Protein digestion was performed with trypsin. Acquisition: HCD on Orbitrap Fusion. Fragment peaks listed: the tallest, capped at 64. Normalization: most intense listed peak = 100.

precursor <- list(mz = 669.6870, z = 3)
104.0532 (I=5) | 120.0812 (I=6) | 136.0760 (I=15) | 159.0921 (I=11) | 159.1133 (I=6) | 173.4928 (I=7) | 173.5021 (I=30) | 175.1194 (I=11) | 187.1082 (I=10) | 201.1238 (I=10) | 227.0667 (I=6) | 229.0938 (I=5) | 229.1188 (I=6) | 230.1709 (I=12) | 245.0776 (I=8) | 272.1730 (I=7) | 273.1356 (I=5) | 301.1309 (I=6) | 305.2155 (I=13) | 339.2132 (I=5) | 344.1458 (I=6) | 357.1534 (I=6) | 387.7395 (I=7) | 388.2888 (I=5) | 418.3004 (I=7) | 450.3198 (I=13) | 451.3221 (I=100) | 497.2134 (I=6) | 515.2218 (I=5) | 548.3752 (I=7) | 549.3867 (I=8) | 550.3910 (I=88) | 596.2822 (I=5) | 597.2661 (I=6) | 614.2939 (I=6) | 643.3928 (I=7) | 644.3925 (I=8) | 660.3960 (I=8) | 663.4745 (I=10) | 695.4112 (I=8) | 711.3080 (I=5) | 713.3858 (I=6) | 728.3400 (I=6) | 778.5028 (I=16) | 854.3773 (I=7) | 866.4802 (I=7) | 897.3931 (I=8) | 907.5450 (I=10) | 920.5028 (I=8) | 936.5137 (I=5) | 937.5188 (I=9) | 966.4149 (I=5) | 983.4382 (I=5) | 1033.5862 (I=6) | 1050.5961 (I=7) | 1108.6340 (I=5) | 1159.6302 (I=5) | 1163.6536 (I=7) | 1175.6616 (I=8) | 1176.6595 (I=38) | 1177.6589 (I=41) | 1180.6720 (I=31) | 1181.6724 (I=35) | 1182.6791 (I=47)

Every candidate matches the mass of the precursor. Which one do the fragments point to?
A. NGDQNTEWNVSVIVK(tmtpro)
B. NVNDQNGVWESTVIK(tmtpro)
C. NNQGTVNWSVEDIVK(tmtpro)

C, that is, NNQGTVNWSVEDIVK(tmtpro).

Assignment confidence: confident
Peak annotations: 451.3221: y1; 550.3910: y2; 663.4745: y3; 778.5028: y4; 907.5450: y5; 229.0938: b2; 357.1534: b3; 515.2218: b5; 614.2939: b6; 728.3400: b7; 497.2134: b5-H2O; 596.2822: b6-H2O; 597.2661: b6-NH3; 711.3080: b7-NH3; 897.3931: b8-NH3; 983.4382: b9-H2O; 344.1458: internal VED; 159.0921: immonium W; 305.2155: cleaved tag